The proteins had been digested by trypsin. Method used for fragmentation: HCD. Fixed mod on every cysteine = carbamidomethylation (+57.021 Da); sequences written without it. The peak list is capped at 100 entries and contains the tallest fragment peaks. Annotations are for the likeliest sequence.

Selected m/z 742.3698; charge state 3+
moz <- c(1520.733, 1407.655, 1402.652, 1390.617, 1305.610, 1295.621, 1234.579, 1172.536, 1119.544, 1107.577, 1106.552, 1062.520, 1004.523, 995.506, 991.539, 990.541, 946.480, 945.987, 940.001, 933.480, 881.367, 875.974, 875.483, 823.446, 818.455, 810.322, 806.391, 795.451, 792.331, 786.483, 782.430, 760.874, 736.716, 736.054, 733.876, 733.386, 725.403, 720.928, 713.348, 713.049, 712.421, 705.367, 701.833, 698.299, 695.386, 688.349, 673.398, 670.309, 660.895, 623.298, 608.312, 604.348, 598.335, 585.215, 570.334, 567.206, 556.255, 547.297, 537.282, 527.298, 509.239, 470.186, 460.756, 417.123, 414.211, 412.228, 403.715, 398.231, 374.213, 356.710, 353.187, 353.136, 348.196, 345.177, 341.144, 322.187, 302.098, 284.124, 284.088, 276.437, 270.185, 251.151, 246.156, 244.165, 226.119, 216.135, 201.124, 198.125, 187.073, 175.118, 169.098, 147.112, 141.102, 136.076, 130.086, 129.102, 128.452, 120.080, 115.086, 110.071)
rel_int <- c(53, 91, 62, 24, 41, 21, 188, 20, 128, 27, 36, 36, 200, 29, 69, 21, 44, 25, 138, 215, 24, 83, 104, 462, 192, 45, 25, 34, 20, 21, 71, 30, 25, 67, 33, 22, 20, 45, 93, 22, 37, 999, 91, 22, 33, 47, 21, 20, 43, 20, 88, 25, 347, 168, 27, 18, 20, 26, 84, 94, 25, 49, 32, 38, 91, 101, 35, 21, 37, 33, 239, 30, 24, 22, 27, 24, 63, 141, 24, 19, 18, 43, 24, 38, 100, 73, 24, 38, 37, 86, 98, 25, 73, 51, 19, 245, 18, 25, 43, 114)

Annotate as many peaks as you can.
110.07: imm(H); 136.08: imm(Y); 141.10: int. AP-28; 169.10: int. AP; 175.12: y1; 187.07: int. AD; 198.13: int. PQ-28; 226.12: int. PQ; 246.16: y2; 251.15: int. LH; 284.09: int. DGE-18; 284.12: int. PAD; 302.10: int. DGE; 322.19: int. HLA; 341.14: int. PADG; 348.20: b6^2+; 353.19: y6^2+; 374.21: y3; 403.72: b7-17^2+; 412.23: b7^2+; 414.21: b3; 417.12: int. DGED; 460.76: b8^2+; 470.19: int. PADGE; 509.24: int. PQPAD; 527.30: b4; 537.28: y4; 585.22: int. PADGED; 598.34: b5; 608.31: y5; 688.35: y6-17; 695.39: b6; 701.83: y13^2+; 705.37: y6; 760.87: b14^2+; 795.45: a7; 818.46: y7; 823.45: b7; 933.48: y8; 991.54: b9; 1062.52: y9; 1106.55: b10; 1119.54: y10; 1234.58: y11; 1305.61: y12; 1390.62: b13-17; 1402.65: y13; 1407.66: b13; 1520.73: b14

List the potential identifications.
YLHLAPQPADGEDLPAYQAR - 99%

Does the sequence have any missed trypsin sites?
None were missed.

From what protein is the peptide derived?
E3 ubiquitin-protein ligase RNF31 (Rnf31, Q924T7, Mus musculus), residues 1027 to 1046 (other genes whose proteins hold it: 1).

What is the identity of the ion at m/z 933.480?
m/z 933.480 is identified as y8, representing the last 8 residues (DLPAYQAR), charge 1+.